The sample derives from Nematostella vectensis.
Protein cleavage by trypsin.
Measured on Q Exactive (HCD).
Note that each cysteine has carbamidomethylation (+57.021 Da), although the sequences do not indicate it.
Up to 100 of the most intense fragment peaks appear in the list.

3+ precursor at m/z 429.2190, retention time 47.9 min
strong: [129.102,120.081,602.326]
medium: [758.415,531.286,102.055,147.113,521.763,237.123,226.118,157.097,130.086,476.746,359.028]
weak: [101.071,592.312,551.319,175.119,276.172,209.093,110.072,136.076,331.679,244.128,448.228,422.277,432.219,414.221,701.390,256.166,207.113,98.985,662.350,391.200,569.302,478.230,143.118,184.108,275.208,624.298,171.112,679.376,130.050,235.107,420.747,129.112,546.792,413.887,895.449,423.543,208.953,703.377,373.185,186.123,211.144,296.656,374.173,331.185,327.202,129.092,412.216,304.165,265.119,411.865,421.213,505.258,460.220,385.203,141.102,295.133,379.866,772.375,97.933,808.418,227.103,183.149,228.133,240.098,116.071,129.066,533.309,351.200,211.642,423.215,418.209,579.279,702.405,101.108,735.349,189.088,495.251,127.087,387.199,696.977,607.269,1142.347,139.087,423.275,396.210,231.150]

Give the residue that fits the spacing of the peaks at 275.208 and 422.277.
Observed 147.069, residue mass 147.068, matched to phenylalanine (F).

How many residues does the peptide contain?
Length: 10 residues.

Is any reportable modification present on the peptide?
No modifications to list.

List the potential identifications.
DKFSEQEFKK (very strong)

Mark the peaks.
101.07 Q immonium; 101.11 K immonium; 102.06 E immonium; 120.08 F immonium; 129.10 y1-H2O; 130.09 y1-NH3; 147.11 y1; 211.64 y3²⁺; 226.12 b2-H2O; 227.10 b2-NH3; 244.13 b2; 275.21 y2; 295.13 b5-H2O²⁺; 331.19 y5-H2O²⁺; 331.68 y5-NH3²⁺; 373.19 b3-H2O; 374.17 b3-NH3; 391.20 b3; 422.28 y3; 423.22 parent-H2O³⁺; 423.54 parent-NH3³⁺; 448.23 y7²⁺; 460.22 b4-H2O; 478.23 b4; 521.76 y8²⁺; 533.31 y4-H2O; 551.32 y4; 579.28 a5; 607.27 b5; 662.35 y5-NH3; 679.38 y5; 808.42 y6; 895.45 y7
Probably mixed in: VGVAVQER [z=2] - 157.10 b2; 175.12 y1; 256.17 b3; 327.20 b4; 432.22 y3; 531.29 y4; 602.33 y5; 701.39 y6; 758.42 y7